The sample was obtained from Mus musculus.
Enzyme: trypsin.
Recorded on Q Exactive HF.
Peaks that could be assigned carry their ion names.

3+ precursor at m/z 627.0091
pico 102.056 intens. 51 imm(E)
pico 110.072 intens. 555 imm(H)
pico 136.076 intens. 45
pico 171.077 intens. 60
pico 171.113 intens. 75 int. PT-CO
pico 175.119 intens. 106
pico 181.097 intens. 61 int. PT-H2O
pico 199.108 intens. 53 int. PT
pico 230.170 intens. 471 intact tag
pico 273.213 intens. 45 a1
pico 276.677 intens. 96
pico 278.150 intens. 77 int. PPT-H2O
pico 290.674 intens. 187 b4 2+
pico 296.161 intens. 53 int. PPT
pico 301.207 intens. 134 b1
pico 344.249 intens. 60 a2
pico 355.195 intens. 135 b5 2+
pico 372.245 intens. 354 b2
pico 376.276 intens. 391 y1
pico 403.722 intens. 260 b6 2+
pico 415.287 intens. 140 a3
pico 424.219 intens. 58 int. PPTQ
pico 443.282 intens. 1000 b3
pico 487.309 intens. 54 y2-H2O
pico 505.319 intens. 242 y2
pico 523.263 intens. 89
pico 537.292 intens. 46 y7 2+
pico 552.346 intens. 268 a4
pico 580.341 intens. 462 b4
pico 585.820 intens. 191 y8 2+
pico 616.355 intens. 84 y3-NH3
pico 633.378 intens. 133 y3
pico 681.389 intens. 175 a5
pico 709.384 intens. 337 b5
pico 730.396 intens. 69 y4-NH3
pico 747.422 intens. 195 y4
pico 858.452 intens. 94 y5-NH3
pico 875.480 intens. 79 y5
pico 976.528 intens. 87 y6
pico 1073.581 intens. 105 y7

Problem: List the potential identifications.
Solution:
  (+229.16)-AAAHEPPTQNQEK(+229.16) (very strong)

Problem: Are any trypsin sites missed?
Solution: Missed sites: 0.

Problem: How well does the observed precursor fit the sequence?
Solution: From the calculated m/z, 627.0073, an error of +2.8 ppm follows.

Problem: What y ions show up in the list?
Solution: y1, y2, y3, y4, y5, y6, y7 and y8.